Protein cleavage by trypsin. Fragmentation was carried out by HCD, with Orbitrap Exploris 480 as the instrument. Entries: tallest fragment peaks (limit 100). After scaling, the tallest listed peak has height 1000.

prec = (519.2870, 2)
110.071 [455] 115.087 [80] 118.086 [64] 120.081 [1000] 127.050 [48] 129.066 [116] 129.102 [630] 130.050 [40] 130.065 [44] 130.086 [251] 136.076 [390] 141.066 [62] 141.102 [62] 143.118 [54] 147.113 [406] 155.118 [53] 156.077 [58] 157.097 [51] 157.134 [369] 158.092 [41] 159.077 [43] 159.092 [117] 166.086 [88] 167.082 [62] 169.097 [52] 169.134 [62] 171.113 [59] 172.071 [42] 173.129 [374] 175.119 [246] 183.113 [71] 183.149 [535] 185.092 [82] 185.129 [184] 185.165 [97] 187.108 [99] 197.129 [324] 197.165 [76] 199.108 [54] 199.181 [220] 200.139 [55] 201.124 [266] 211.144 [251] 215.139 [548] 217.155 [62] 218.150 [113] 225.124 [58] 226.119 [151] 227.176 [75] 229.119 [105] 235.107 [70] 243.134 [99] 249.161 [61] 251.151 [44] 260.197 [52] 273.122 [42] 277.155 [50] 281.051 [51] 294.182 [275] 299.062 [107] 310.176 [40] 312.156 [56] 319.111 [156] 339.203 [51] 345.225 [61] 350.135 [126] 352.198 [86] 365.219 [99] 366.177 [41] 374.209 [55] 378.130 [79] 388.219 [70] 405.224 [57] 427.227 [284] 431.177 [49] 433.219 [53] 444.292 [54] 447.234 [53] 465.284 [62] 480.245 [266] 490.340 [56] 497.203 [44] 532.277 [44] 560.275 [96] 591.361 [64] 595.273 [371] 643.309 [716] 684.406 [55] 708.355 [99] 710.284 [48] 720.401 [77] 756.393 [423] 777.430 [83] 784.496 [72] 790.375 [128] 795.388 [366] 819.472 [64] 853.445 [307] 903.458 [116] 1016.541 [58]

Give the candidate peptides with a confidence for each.
LAPLYGEFK
Posterior probability: 0.99
Next best: n/a

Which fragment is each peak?
| m/z | ion |
|---|---|
| 120.081 | Imm-F |
| 129.102 | y1-H2O |
| 130.086 | y1-NH3 |
| 136.076 | Imm-Y |
| 147.113 | y1 |
| 157.134 | a2 |
| 185.129 | b2 |
| 277.155 | y2-NH3 |
| 294.182 | y2 |
| 350.135 | internal YGE |
| 374.209 | internal PLY |
| 427.227 | y7++ |
| 480.245 | y4 |
| 497.203 | internal YGEF |
| 560.275 | internal PLYGE |
| 643.309 | y5 |
| 756.393 | y6 |
| 853.445 | y7 |
Likely interfering peptide: EMDAFVGIR, 2+, precursor 519.26. Ions: y1 175.119, y3 345.225, y4 444.292, y5 591.361, y7 777.430